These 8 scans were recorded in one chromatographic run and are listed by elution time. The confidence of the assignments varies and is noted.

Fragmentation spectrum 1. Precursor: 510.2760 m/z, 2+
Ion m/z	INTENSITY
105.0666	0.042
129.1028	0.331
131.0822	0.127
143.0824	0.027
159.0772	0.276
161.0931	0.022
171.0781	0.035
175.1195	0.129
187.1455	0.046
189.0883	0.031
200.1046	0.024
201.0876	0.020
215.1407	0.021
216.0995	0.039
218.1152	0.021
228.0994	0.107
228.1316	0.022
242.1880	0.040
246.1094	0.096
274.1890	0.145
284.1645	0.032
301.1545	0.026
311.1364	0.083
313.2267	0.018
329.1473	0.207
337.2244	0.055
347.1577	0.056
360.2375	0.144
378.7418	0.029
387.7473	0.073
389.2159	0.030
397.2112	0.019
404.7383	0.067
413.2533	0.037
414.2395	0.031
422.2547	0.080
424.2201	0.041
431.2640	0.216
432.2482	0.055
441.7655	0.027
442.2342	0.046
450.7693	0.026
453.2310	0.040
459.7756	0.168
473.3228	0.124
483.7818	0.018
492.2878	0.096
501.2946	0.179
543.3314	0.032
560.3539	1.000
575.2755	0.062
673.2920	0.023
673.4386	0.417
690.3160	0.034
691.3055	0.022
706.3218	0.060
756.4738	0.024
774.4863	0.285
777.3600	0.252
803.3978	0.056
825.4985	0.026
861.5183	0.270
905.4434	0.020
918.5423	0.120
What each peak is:
175.1195	y1+ +R
274.1890	y2+ +V
389.2159	y3+ +D
575.2755	y5+ +AD
706.3218	y6+ +M
777.3600	y7+ +A
453.2310	y8++ +K
242.1880	b2+ +LK
313.2267	b3+ +A
Candidate: LKAMADDVR isolated at M+1
Certainty: 0.90
From protein: Periplasmic chaperone PpiD (C3Y92_03140, A0A4P6HMG5)

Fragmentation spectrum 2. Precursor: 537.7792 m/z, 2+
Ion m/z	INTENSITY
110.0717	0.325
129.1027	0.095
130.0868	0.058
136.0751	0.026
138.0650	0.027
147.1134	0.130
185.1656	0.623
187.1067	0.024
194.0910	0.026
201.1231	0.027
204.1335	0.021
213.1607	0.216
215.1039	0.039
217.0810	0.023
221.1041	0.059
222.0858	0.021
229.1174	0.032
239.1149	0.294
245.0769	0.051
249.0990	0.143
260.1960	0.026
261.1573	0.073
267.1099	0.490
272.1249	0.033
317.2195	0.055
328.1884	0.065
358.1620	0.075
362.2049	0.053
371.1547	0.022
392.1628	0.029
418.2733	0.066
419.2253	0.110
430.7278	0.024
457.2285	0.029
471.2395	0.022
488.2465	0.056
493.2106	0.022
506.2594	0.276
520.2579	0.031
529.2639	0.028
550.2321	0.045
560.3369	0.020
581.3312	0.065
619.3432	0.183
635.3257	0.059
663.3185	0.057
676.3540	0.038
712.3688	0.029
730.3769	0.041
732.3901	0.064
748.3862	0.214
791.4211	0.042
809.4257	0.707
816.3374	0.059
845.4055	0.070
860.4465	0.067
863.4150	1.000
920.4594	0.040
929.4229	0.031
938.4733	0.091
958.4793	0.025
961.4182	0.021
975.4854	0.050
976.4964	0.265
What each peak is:
147.1134	y1+ +K
260.1960	y2+ +I
560.3369	y5+ +GDK
732.3901	y7+ +GD
860.4465	y9+ +GA
430.7278	y9++
975.4854	y10+ +D
488.2465	y10++
215.1039	b2+ +VD
272.1249	b3+ +G
129.1027	y1-H2O+
130.0868	y1-NH3+
187.1067	a2+
529.2639	parent-NH3++
Candidate: VDGAGDGDKIK
Certainty: 0.85
Alternative assignments: something unlisted 0.15
From protein: Chaperonin GroEL (groL, A0A4V0YRB5)

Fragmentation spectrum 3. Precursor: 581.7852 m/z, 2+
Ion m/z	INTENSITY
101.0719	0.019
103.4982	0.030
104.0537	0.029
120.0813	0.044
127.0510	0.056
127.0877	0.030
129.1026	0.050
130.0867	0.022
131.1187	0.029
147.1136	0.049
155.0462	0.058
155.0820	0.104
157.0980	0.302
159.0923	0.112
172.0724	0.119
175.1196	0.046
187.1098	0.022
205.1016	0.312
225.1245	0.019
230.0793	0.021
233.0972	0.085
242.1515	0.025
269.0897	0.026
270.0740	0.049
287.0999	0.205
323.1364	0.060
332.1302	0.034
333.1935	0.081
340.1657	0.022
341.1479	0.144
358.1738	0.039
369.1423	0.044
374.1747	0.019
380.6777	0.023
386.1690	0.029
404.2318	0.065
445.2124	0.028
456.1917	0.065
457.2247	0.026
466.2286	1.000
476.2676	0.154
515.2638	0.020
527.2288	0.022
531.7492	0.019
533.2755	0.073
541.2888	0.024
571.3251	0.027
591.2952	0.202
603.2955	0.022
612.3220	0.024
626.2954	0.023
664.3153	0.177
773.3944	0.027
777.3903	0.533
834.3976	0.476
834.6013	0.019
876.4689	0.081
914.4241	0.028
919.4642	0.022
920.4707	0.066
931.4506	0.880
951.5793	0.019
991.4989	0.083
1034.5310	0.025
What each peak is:
147.1136	y1+ +K
333.1935	y2+ +W
404.2318	y3+ +A
533.2755	y4+ +E
664.3153	y5+ +M
876.4689	y7+ +VL
991.4989	y8+ +D
172.0724	b2+ +GN
287.0999	b3+ +D
386.1690	b4+ +V
129.1026	y1-H2O+
130.0867	y1-NH3+
515.2638	y4-H2O+
155.0462	b2-NH3+
269.0897	b3-H2O+
270.0740	b3-NH3+
369.1423	b4-NH3+
358.1738	a4+
332.1302	int(MEA)
374.1747	int(LME)
445.2124	int(LMEA)
104.0537	Imm-M
159.0923	Imm-W
Candidate: GNDVLMEAWK
Certainty: 0.99
From protein: Uncharacterized protein (C3Y92_02580, A0A4V0YQG1)

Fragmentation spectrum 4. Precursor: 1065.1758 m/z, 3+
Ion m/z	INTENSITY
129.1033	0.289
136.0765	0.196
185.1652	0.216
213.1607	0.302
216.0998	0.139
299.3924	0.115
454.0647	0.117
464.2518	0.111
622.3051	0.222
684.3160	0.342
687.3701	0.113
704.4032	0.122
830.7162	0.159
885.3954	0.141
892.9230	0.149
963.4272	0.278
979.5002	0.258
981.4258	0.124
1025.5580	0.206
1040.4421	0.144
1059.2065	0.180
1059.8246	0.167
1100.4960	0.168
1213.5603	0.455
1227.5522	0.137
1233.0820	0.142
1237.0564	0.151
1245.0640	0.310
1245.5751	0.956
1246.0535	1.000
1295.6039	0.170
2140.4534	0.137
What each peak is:
622.3051	y6+
963.4272	y9+ +PED
1100.4960	y10+ +H
1245.0640	y22++
213.1607	b2+ +LV
704.4032	b6+
981.4258	y17-NH3++
687.3701	b6-NH3+
185.1652	a2+
136.0765	Imm-Y
1245.5751	y22++ M+1
Candidate: LVITNYPEGQVEDINFPYHPEDTAM[Oxidation]GAR isolated at M+1
Certainty: 0.50
Alternative assignments: LVITNYPEGQVEDIN[Deamidated]FPYHPEDTAM[Oxidation]GAR 0.05; something unlisted 0.45
A deamidated peptide is hard to tell from a heavier isotope of the unmodified one.

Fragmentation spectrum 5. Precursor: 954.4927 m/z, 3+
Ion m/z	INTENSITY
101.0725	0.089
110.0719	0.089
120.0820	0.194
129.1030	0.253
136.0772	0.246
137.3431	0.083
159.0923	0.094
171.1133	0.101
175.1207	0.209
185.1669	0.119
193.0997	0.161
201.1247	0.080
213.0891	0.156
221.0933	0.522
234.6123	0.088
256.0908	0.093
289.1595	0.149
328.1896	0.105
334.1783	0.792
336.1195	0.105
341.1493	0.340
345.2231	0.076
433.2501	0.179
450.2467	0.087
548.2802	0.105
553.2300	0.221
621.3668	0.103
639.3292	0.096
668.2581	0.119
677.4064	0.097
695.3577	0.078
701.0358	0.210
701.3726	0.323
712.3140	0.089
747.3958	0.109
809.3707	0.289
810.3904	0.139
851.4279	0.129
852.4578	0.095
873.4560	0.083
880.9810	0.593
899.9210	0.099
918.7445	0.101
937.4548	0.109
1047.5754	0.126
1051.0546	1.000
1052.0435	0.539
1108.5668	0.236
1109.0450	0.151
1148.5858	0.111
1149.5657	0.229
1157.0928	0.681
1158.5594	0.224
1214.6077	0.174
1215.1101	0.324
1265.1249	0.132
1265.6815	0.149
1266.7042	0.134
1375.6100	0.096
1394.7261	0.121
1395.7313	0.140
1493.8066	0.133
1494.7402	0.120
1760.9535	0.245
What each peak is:
175.1207	y1+ +R
450.2467	y4+ +GFA
677.4064	y6+ +VK
1047.5754	y10+
1265.6815	y12+ +AF
1394.7261	y13+ +E
1493.8066	y14+ +V
747.3958	y14++
1760.9535	y17+ +PAV
880.9810	y17++
1051.0546	y20++ +PQD
1108.5668	y21++ +D
1157.0928	y22++ +P
1214.6077	y23++ +D
221.0933	b2+ +GY
334.1783	b3+ +L
433.2501	b4+ +V
548.2802	b5+ +D
1148.5858	y22-NH3++
193.0997	a2+
171.1133	int(AV)
213.0891	int(DP)
328.1896	int(LVD)
341.1493	int(DPQ)
553.2300	int(PDPQD)
101.0725	Imm-Q
120.0820	Imm-F
136.0772	Imm-Y
1215.1101	y23++ M+1
1395.7313	y13+ M+1
Candidate: GYLVDPDPQDPAVVEAFQNGAVKGFAR isolated at M+1
Certainty: 0.99
From protein: FMN-binding glutamate synthase family protein (C3Y92_08075, A0A4P6HPT4)

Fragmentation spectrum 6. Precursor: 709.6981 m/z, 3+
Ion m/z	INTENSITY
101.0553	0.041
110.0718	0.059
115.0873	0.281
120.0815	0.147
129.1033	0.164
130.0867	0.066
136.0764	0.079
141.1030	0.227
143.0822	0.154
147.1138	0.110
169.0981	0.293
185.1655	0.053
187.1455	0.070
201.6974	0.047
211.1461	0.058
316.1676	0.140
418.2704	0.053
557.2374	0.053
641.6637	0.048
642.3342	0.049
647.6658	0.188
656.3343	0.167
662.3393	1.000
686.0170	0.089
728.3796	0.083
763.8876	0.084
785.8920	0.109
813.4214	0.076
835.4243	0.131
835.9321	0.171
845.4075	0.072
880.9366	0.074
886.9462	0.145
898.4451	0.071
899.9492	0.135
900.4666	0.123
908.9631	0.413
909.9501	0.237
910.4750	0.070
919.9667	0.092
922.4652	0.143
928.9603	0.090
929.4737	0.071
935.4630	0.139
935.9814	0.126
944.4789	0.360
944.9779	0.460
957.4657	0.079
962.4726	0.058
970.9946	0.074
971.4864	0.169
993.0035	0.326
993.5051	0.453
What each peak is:
147.1138	y1+ +K
418.2704	y4+ +TGI
728.3796	y13++
785.8920	y14++ +D
835.4243	y15++ +V
908.9631	y16++ +F
944.4789	y17++ +A
993.0035	y18++ +P
662.3393	y18+++
686.0170	y19+++ +A
143.0822	b2+ +AA
129.1033	y1-H2O+
130.0867	y1-NH3+
922.4652	y8-NH3+
899.9492	y16-H2O++
935.4630	y17-H2O++
115.0873	a2+
316.1676	int(PAF)
120.0815	Imm-F
835.9321	y15++ M+1
944.9779	y17++ M+1
993.5051	y18++ M+1
Candidate: AAPAFVDQSTSIQLLETGIK + a calcium ion in place of two protons (+37.947 Da) (site open)
Certainty: 0.40
Alternative assignments: something unlisted 0.60

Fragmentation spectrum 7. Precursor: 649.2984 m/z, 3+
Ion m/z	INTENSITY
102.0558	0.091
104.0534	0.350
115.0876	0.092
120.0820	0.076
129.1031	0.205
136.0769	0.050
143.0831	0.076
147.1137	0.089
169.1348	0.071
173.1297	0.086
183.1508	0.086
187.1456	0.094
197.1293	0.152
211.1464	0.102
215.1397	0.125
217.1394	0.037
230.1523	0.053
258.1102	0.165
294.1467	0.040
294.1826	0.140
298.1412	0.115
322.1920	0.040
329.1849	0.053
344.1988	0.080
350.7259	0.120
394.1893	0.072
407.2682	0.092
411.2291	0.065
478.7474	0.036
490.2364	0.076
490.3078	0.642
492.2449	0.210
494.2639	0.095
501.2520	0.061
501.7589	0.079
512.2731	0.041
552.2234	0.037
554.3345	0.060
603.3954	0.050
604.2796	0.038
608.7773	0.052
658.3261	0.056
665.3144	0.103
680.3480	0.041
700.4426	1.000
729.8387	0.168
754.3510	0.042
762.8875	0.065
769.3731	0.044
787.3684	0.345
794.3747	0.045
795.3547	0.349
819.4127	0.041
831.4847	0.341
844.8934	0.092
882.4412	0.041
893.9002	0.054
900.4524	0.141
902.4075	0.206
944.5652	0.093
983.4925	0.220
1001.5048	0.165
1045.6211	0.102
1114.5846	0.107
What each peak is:
604.2796	y6+
552.2234	y10++
608.7773	y11++ +L
665.3144	y12++ +L
729.8387	y13++ +E
795.3547	y14++ +M
844.8934	y15++ +V
902.4075	y16++ +D
143.0831	b2+ +AA
258.1102	b3+ +D
893.9002	y16-NH3++
115.0876	a2+
102.0558	Imm-E
104.0534	Imm-M
120.0820	Imm-F
Candidate: AADVMELLSFNEGNNSGR with a sodium ion in place of a proton (+21.982 Da); the site is not settled
Certainty: 0.40
Alternative assignments: something unlisted 0.60

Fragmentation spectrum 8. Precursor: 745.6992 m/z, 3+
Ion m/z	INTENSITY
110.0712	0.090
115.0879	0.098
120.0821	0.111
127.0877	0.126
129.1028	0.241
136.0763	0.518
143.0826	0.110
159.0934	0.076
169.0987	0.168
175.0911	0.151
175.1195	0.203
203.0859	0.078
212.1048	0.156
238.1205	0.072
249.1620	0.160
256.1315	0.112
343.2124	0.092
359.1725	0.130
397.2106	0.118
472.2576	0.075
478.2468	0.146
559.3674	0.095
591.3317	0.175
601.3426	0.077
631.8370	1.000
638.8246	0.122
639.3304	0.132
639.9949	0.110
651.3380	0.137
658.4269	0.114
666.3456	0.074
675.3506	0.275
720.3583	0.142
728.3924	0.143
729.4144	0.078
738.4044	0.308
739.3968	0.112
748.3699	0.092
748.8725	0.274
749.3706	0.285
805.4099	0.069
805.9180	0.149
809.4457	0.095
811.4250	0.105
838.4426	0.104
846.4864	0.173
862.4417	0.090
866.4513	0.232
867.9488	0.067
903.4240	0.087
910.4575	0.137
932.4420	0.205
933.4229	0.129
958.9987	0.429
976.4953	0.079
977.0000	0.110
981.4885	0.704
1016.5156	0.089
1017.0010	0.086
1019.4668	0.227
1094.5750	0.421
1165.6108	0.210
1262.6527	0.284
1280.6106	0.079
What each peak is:
175.1195	y1+ +R
658.4269	y6+
846.4864	y8+ +GM
838.4426	y15++
910.4575	y17++ +GS
958.9987	y18++ +P
1016.5156	y19++ +D
203.0859	b2+ +AM
175.0911	a2+
120.0821	Imm-F
Candidate: AMDPGSFERDNPAGMVLSAIR isolated at M+1
Certainty: 0.90
From protein: Alpha-2-macroglobulin (C3Y92_07020, A0A4P6HJG3)

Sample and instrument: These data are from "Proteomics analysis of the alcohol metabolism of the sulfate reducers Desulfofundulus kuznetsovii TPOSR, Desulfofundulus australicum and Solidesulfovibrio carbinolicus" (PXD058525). Sample details: material: cells; genotype: wild type; treatment: electron donor: methanol; dose: 20 mM; medium: sulfate basal medium with cobalt and vitamin B12; time: mid-exponential phase. Proteins were proteolysed with trypsin. MS2 spectra: HCD, acquired on Orbitrap Exploris 480.